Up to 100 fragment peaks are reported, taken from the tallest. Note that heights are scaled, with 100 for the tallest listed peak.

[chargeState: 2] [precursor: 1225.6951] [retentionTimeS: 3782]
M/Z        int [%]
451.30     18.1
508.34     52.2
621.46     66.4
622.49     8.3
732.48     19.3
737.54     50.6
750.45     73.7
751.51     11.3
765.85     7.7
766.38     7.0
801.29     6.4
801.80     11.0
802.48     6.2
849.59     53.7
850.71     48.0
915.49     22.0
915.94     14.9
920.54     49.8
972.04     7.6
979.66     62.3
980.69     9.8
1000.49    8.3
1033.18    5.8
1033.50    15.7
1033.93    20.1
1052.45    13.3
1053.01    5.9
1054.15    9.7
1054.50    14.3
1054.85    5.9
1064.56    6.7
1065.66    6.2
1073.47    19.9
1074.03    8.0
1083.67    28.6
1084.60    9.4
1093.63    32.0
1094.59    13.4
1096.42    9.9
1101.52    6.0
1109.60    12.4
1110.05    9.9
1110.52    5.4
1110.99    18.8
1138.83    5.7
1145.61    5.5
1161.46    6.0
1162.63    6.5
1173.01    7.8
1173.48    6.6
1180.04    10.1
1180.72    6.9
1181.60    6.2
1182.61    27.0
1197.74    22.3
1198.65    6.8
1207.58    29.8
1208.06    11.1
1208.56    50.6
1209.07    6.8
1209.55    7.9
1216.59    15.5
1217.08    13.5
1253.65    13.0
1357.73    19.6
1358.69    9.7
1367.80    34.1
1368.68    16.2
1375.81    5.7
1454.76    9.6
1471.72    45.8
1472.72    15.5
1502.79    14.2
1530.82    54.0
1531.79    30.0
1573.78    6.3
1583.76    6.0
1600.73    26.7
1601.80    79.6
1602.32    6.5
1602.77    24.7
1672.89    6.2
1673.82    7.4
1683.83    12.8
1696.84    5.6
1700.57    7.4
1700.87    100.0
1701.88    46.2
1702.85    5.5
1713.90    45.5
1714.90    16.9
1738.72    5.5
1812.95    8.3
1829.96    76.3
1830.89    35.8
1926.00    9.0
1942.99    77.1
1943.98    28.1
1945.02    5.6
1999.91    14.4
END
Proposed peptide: (tmtpro)-K(tmtpro)LENC(cam)NYAVELGK(tmtpro) - leaning / (tmtpro)-K(tmtpro)IENC(cam)NYAVELGK(tmtpro) - doubtful
I/L variants: identical fragment masses.
Measured neutral mass: 2449.376 Da
Ion assignments (top candidate):
  451.30 y1
  508.34 y2
  621.46 y3
  622.49 y3+i
  732.48 y4-H2O
  737.54 b1
  750.45 y4
  751.51 y4+i
  849.59 y5
  915.49 b10²⁺
  920.54 y6
  972.04 b11²⁺
  979.66 b3
  980.69 b3+i
  1083.67 y7
  1084.60 y7+i
  1093.63 b4
  1094.59 b4+i
  1180.72 y8-NH3
  1181.60 y8-NH3+i
  1197.74 y8
  1198.65 y8+i
  1216.59 parent-H2O²⁺
  1253.65 b5
  1357.73 y9
  1358.69 y9+i
  1367.80 b6
  1368.68 b6+i
  1454.76 y10-NH3
  1471.72 y10
  1472.72 y10+i
  1502.79 a7
  1530.82 b7
  1531.79 b7+i
  1573.78 a8
  1600.73 y11
  1601.80 b8
  1672.89 a9
  1683.83 b9-NH3
  1696.84 y12-NH3
  1700.87 b9
  1701.88 b9+i
  1713.90 y12
  1714.90 y12+i
  1812.95 b10-NH3
  1829.96 b10
  1830.89 b10+i
  1926.00 b11-NH3
  1942.99 b11
  1943.98 b11+i

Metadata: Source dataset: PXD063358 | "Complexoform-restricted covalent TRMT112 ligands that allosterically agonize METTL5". The analysed material came from Homo sapiens. Sample details: strain: Ramos; material: cells; extract: streptavidin enrichment of probe-labelled proteins (protein-directed ABPP); method: TMT multiplex, MS3, Orbitrap; multiplexed conditions: DMSO or competitors FWG-1A, FWG-1B, FWG-2A, FWG-2B (50 µM, 3 h) followed by alkyne probes FWG-3A, FWG-3B, FWG-4A, FWG-4B (10 µM, 1 h); fraction: 08. Peptides were produced with trypsin as the protease. Spectra were acquired by CID fragmentation. MS2 resolution: low (0.5 m/z tolerance).